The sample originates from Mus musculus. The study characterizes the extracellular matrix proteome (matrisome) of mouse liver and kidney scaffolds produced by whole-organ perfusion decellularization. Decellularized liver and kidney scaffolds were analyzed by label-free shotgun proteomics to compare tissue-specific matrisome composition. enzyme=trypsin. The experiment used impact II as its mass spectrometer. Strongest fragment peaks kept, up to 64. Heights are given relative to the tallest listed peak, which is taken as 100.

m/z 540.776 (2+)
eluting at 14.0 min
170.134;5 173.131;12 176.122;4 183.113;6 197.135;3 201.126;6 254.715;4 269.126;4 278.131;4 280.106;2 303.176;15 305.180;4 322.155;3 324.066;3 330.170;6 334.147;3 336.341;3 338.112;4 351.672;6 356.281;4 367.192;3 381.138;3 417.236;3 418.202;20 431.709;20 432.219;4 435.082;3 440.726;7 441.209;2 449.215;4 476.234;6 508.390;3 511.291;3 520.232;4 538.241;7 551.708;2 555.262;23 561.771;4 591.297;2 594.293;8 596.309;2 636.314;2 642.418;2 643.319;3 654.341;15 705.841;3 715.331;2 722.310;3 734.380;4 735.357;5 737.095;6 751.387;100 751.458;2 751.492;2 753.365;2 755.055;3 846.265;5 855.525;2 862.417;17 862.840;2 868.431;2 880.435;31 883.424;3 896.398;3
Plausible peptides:
#1 TVEPVHDGAR - 99%
Intensity explained: 66%
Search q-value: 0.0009
Source protein: Basement membrane-specific heparan sulfate proteoglycan core protein (Hspg2, Q05793)
Location: 1372-1381
Species: Mus musculus
Residues the ladder does not order: T1-V2, G8-R10
Labelled peaks: [(173.13, "a2"), (183.11, "b2-H2O"), (201.13, "b2"), (269.13, "y5-H2O 2+"), (278.13, "y5 2+"), (303.18, "y3"), (330.17, "b3"), (367.19, "y7-H2O 2+"), (418.20, "y4"), (431.71, "y8-H2O 2+"), (440.73, "y8 2+"), (449.22, "int. PVHD"), (538.24, "y5-NH3"), (555.26, "y5"), (636.31, "y6-H2O"), (654.34, "y6"), (751.39, "y7"), (862.42, "y8-H2O"), (880.44, "y8")]